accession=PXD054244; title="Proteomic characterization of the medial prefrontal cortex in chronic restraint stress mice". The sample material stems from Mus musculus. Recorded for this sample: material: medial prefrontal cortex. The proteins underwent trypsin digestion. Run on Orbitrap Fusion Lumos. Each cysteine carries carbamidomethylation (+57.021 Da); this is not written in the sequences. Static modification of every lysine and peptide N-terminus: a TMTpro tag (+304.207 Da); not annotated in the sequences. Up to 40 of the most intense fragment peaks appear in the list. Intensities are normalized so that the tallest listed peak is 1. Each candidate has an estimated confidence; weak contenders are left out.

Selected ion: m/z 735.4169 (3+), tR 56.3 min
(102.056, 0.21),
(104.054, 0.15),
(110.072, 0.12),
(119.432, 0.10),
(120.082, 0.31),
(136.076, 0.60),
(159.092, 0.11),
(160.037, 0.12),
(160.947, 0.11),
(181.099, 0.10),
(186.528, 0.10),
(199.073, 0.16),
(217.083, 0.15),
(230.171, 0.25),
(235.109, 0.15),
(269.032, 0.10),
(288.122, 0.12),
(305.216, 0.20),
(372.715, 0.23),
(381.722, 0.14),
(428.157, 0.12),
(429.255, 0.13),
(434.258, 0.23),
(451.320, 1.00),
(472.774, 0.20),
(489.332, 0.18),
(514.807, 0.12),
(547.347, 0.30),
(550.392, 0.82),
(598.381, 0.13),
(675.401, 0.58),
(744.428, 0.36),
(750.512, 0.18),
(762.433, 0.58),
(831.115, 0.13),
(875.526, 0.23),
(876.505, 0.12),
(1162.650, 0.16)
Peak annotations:
- y1, 451.320
- y2, 550.392
- y4, 750.512
- b1, 434.258
- b2, 547.347
- b3, 675.401
- b4, 762.433
- b5, 875.526
- b8, 1162.650
- b4-H2O, 744.428
- internal-SE-H2O, 199.073
- internal-SE, 217.083
- internal-AY, 235.109
- internal-SEA, 288.122
- immonium E, 102.056
- immonium Y, 136.076
- tag ion, 305.216
Best candidate: ELQSISEAYESLVK, secure
Theoretical neutral mass: 2203.2233 Da; Precursor error: +2.5 ppm; Explained intensity: 66%; Observed mass: 2203.229 Da